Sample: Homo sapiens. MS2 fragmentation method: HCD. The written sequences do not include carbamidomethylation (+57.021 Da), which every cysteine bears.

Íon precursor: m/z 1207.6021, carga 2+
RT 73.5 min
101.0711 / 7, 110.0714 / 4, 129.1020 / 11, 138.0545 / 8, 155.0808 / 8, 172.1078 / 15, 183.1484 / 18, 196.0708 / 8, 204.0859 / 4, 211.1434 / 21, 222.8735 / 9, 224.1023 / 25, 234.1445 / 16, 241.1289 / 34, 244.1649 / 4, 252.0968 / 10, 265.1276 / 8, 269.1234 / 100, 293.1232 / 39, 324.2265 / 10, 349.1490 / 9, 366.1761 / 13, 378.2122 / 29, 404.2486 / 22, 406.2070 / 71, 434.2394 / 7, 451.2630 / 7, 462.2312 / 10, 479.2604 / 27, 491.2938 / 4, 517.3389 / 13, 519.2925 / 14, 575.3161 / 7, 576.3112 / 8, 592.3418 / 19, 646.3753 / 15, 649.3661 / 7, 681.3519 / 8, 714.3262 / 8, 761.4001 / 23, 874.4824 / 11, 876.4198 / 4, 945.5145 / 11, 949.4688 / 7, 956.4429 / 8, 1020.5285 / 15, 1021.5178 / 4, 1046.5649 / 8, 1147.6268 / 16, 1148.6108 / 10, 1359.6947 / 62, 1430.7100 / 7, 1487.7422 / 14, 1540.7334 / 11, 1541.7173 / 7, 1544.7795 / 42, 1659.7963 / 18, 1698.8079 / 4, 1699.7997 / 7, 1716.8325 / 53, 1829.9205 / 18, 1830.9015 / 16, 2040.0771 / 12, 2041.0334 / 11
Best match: (carb)-M(ox)ANPIIGNGGAPDTTALDELGLSK
How sure: confident
Calculated mass: 2413.1795 Da | Error: +4.2 ppm | Intensity explained: 28% | Backbone bonds with an ion: 13 of 23 | Protein match: Carbamoyl-phosphate synthase [ammonia], mitochondrial (CPS1, P31327) | Residues: 96-119 | Taxon: Homo sapiens | Neutral mass: 2413.190 Da
Matched peaks:
101.0711 / 7 [none], 110.0714 / 4 [none], 129.1020 / 11 [y1-H2O+], 138.0545 / 8 [none], 155.0808 / 8 [none], 172.1078 / 15 [none], 183.1484 / 18 [none], 196.0708 / 8 [none], 204.0859 / 4 [none], 211.1434 / 21 [none], 222.8735 / 9 [none], 224.1023 / 25 [none], 234.1445 / 16 [y2+], 241.1289 / 34 [none], 244.1649 / 4 [none], 252.0968 / 10 [none], 265.1276 / 8 [none], 269.1234 / 100 [none], 293.1232 / 39 [none], 324.2265 / 10 [int PII], 349.1490 / 9 [none], 366.1761 / 13 [none], 378.2122 / 29 [none], 404.2486 / 22 [y4+], 406.2070 / 71 [none], 434.2394 / 7 [none], 451.2630 / 7 [none], 462.2312 / 10 [none], 479.2604 / 27 [none], 491.2938 / 4 [none], 517.3389 / 13 [y5+], 519.2925 / 14 [none], 575.3161 / 7 [none], 576.3112 / 8 [none], 592.3418 / 19 [none], 646.3753 / 15 [y6+], 649.3661 / 7 [none], 681.3519 / 8 [none], 714.3262 / 8 [none], 761.4001 / 23 [y7+], 874.4824 / 11 [y8+], 876.4198 / 4 [none], 945.5145 / 11 [y9+], 949.4688 / 7 [none], 956.4429 / 8 [none], 1020.5285 / 15 [none], 1021.5178 / 4 [none], 1046.5649 / 8 [y10+], 1147.6268 / 16 [y11+], 1148.6108 / 10 [none], 1359.6947 / 62 [y13+], 1430.7100 / 7 [y14+], 1487.7422 / 14 [y15+], 1540.7334 / 11 [b16+], 1541.7173 / 7 [none], 1544.7795 / 42 [y16+], 1659.7963 / 18 [none], 1698.8079 / 4 [y18-NH3+], 1699.7997 / 7 [y18-NH3+ M+1], 1716.8325 / 53 [none], 1829.9205 / 18 [none], 1830.9015 / 16 [none], 2040.0771 / 12 [none], 2041.0334 / 11 [none]